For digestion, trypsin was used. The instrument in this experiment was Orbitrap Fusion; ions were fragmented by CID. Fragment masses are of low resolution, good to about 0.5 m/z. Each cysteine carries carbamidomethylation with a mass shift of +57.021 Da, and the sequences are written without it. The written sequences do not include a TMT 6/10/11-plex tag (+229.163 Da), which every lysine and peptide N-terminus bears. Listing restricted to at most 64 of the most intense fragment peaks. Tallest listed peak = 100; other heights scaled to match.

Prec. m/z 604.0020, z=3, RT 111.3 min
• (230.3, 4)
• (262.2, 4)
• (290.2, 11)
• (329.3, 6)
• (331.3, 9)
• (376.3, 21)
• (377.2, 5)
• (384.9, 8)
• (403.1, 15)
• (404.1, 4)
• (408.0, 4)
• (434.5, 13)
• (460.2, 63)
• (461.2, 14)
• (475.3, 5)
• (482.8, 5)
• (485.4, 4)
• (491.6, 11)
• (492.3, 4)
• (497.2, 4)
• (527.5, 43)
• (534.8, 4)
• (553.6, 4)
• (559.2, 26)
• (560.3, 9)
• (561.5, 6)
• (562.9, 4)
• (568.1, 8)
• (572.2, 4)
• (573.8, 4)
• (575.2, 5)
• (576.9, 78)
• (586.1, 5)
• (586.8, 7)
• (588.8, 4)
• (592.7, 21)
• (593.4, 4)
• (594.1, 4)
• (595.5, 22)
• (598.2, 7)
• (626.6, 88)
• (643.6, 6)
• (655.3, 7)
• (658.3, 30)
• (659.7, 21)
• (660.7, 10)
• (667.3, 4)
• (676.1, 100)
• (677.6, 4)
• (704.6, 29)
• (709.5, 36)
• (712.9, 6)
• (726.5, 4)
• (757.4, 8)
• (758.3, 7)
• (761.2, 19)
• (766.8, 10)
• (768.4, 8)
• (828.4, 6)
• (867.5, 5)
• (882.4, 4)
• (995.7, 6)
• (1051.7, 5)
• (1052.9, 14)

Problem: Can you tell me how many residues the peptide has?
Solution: Its length is 15 residues.

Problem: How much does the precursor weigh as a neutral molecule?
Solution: In daltons, 1808.984, from (m/z − 1.00728) × 3.

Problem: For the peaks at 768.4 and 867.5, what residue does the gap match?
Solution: Gap: 99.1 | Match: valine (V) | Residue mass: 99.1

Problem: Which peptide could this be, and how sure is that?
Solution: TPPDQVDAVVVGLDR
Certainty: 99%

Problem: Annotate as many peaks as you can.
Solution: 676.1 (b11^2+) | 626.6 (b10^2+) | 576.9 (b9^2+) | 460.2 (y4) | 527.5 (b8^2+) | 658.3 (y6) | 704.6 (b12^2+) | 559.2 (y5) | 761.2 (b13^2+) | 403.1 (y3) | 461.2 (y4 isotope) | 434.5 (b6^2+) | 491.6 (b7^2+) | 290.2 (y2) | 560.3 (y5 isotope) | 331.3 (b1) | 768.4 (b5) | 757.4 (y7) | 828.4 (y8) | 867.5 (b6) | 586.1 (y11^2+) | 404.1 (y3 isotope) | 497.2 (a3)

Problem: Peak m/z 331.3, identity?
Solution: Peak at m/z 331.3, assigned b1: the first residue (T), charge 1+.